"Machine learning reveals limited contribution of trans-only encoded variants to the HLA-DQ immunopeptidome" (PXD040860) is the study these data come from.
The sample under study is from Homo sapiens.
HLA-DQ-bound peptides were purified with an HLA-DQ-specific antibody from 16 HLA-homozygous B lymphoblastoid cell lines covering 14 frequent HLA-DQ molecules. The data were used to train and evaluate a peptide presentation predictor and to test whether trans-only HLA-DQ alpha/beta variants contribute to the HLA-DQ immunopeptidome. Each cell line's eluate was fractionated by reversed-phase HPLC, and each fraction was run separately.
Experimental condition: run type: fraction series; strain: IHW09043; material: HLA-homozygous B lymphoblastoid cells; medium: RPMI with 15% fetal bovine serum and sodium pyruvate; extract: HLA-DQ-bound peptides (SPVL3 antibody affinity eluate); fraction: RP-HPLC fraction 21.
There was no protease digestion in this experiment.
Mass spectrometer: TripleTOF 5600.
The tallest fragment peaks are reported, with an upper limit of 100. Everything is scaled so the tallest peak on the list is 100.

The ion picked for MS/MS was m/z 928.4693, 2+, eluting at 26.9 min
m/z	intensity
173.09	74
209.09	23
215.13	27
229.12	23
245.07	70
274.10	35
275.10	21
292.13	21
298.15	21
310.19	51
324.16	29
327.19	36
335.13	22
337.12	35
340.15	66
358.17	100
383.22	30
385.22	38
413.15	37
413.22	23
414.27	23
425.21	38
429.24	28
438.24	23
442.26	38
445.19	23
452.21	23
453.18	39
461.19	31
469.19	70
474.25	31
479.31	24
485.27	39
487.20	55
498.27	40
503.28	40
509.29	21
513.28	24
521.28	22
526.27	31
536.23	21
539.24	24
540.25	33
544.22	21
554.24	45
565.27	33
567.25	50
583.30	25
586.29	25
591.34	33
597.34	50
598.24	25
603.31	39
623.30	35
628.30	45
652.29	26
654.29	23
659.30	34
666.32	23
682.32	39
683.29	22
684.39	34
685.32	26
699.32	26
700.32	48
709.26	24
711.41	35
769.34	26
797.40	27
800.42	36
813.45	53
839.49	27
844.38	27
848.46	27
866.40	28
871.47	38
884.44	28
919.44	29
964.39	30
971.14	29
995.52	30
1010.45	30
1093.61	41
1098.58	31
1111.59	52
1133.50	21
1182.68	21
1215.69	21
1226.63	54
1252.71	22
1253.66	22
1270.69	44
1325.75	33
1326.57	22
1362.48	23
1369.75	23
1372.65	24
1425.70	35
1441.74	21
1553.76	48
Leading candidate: EDLEVNIAKVDVTEQPG
Confidence: secure, 99%
Also possible: none in contention
Mods: none
Precursor mass error: +1.6 ppm
Bond coverage: 9 of 16
Protein: Thioredoxin-related transmembrane protein 1 (TMX1, Q9H3N1)
Residues: 74-90
Protein's organism: Homo sapiens
Neutral mass: 1854.924 Da
Residues whose order the peaks leave open: E1-D2, I7-A8, K9-V10, V12-Q15, P16-G17
Marked peaks: [(173.09, "y(2)"), (1270.69, "y(12)"), (1369.75, "y(13)"), (245.07, "b(2)"), (358.17, "b(3)"), (487.20, "b(4)"), (700.32, "b(6)"), (884.44, "b(8)"), (1111.59, "b(10)"), (1226.63, "b(11)"), (1253.66, "y(12)-NH3"), (340.15, "b(3)-H2O"), (469.19, "b(4)-H2O"), (682.32, "b(6)-H2O"), (683.29, "b(6)-NH3"), (995.52, "b(9)-NH3"), (445.19, "internal DVTE")]